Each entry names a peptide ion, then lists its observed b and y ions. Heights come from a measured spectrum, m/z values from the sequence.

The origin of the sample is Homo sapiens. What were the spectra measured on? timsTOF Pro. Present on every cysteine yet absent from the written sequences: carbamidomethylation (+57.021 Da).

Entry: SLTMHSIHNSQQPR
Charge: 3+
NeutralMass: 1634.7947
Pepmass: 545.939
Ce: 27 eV
mzs: [201.12,454.23,602.30,615.32,667.82,718.35,729.36,866.42,1203.60]
intensities: [74,77,100,44,88,44,43,55,53]
assignment: ["b2","b8++","y10++","y5","y11++","y12++","y6","y7","y10"]

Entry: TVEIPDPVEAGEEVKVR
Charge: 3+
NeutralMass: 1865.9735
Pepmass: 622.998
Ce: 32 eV
mzs: [201.12,330.17,402.28,501.35,508.77,558.31,606.83,664.35,712.87,759.44,769.41,816.46,833.94,887.49,1016.54,1108.55,1115.61,1212.66,1424.74]
intensities: [69,37,32,6,39,100,64,25,46,15,26,43,4,18,4,15,13,23,10]
assignment: ["b2","b3","y3","y4","y9++","y10++","y11++","y12++","y13++","y6","y14++","y7","y15++","y8","y9","b11","y10","y11","y13"]

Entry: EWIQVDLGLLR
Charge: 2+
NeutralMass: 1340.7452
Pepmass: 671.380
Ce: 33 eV
mzs: [288.20,316.13,401.29,429.21,458.31,557.27,571.39,656.34,686.42,785.49,913.55,1026.63]
intensities: [29,41,7,19,37,16,43,44,36,100,42,45]
assignment: ["y2","b2","y3","b3","y4","b4","y5","b5","y6","y7","y8","y9"]

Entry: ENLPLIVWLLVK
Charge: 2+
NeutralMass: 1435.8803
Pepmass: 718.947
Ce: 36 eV
mzs: [244.09,357.18,359.27,472.35,658.43,680.40,757.50,870.58,983.67,1078.63,1080.72,1193.80]
intensities: [54,54,48,76,64,48,57,22,40,11,100,59]
assignment: ["b2","b3","y3","y4","y5","b6","y6","y7","y8","b9","y9","y10"]

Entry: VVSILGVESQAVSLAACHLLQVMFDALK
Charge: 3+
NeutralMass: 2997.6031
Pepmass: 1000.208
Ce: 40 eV
mzs: [399.26,512.34,657.87,668.43,724.37,737.88,797.48,823.44,1101.57,1166.10,1182.67,1215.63,1244.14,1300.68,1357.22]
intensities: [49,53,31,100,51,69,57,41,88,71,13,66,68,74,28]
assignment: ["b4","b5","y11++","b7","y6","y12++","b8","y7","y20++","y21++","b12","y22++","y23++","y24++","y25++"]

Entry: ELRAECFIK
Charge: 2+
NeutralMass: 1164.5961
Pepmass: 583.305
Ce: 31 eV
mzs: [407.27,470.27,567.30,599.31,759.35,767.38,906.41,923.48,1019.50]
intensities: [27,24,18,34,100,20,40,6,33]
assignment: ["y3","b4","y4","b5","b6","y6","b7","y7","b8"]

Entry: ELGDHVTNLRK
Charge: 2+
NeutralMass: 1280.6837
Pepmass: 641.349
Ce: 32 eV
mzs: [416.30,530.34,552.24,631.39,651.31,730.46,752.36,867.52,979.48,1039.56]
intensities: [34,48,74,100,65,64,32,38,35,19]
assignment: ["y3","y4","b5","y5","b6","y6","b7","y7","b9","y9"]

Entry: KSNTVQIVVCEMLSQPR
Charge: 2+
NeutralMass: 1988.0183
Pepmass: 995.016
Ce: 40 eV
mzs: [487.26,530.29,600.35,658.35,731.39,771.44,860.43,870.50,969.57,1020.46,1119.53,1129.60,1218.60,1389.69,1459.74,1502.77,1589.80]
intensities: [100,28,49,63,64,22,66,10,48,21,42,36,27,33,10,21,10]
assignment: ["y4","b5","y5","b6","y6","b7","y7","b8","b9","y8","y9","b10","y10","b12","y12","b13","b14"]

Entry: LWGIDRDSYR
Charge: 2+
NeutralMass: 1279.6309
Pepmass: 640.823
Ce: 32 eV
mzs: [357.19,425.21,540.24,585.30,856.43,943.46,1106.53]
intensities: [45,100,27,14,58,67,17]
assignment: ["b3","y3","y4","b5","b7","b8","b9"]

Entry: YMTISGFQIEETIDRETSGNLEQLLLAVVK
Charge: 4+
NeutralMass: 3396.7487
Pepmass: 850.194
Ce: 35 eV
mzs: [295.11,345.25,416.29,509.24,529.37,596.27,642.45,755.54,800.36,883.60,928.42,1012.64,1137.02,1179.13,1322.12,1383.82]
intensities: [93,22,58,56,26,10,100,44,47,79,22,49,39,12,13,32]
assignment: ["b2","y3","y4","b4","y5","b5","y6","y7","b7","y8","b8","y9","b20++","y21++","b23++","y13"]

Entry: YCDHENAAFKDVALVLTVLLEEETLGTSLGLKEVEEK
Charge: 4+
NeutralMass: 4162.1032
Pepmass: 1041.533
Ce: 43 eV
mzs: [576.19,761.40,817.87,867.40,945.98,961.35,1215.66,1265.20,1289.69]
intensities: [38,100,84,91,100,48,39,65,14]
assignment: ["b4","y6","b14++","b15++","y17++","b8","y22++","y23++","y12"]

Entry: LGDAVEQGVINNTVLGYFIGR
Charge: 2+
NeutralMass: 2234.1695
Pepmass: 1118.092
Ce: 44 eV
mzs: [345.22,357.18,456.25,492.29,585.29,712.38,713.35,770.37,825.46,869.44,924.53,982.52,1025.58,1096.56,1139.62,1253.66,1366.75,1410.72,1465.82,1522.84,1523.81]
intensities: [22,52,74,100,22,28,40,59,44,27,61,34,29,39,25,72,28,25,10,20,44]
assignment: ["y3","b4","b5","y4","b6","y6","b7","b8","y7","b9","y8","b10","y9","b11","y10","y11","y12","b14","y13","y14","b15"]

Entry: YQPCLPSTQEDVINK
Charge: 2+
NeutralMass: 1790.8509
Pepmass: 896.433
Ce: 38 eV
mzs: [261.16,292.13,374.24,549.21,588.34,662.30,947.43,1033.52,1130.57,1243.65,1403.68,1500.74]
intensities: [33,100,56,86,30,31,33,33,16,75,17,70]
assignment: ["y2","b2","y3","b4","y5","b5","b8","y9","y10","y11","y12","y13"]

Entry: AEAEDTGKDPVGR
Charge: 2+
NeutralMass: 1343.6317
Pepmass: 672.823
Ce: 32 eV
mzs: [428.26,516.19,543.29,617.24,671.38,829.45,917.38,1073.52,1144.56]
intensities: [36,35,36,100,36,35,38,70,14]
assignment: ["y4","b5","y5","b6","y6","y8","b9","y10","y11"]